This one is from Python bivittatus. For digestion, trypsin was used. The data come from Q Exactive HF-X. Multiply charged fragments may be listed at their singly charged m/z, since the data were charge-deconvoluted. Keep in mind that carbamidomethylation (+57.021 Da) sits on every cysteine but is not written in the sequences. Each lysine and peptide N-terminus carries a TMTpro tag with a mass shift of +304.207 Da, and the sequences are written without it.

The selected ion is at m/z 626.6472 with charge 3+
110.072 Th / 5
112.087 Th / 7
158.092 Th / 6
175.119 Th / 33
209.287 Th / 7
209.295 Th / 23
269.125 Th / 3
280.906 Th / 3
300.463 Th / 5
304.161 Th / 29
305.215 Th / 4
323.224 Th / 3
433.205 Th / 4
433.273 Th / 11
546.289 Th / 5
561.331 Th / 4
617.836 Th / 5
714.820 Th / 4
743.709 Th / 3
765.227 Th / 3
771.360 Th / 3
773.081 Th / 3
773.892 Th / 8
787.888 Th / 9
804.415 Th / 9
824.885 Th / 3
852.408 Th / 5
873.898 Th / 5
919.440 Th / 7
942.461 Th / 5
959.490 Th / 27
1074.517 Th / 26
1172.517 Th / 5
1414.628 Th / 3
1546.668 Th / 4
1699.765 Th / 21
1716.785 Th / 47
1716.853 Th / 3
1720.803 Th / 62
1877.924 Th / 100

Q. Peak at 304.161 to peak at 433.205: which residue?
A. Gap of 129.044 observed, consistent with residue mass 129.043 for glutamate (E).

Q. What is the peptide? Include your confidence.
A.
- QQQDDQERIEER (almost certain, 99%)

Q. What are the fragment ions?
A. 1877.924 p; 175.119 y1; 304.161 y2; 959.490 y7; 1074.517 y8; 433.273 b1; 804.415 b4; 787.888 b10 2+; 919.440 b5; 112.087 immonium R-NH3; 158.092 y1-NH3; 852.408 b11 2+; 546.289 y4; 942.461 y7-NH3; 1172.517 y9-NH3; 305.215 tag ion; 433.205 y3; 714.820 y11-NH3 2+; 561.331 b2

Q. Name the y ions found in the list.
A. y1, y2, y3, y4, y7 and y8.

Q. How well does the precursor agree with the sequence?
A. Theoretical m/z 626.6473; mass error -0.1 ppm.

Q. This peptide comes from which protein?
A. Ankyrin-2 isoform X1 (LOC103063352, A0A9F5IYP6), residues 1079 to 1090.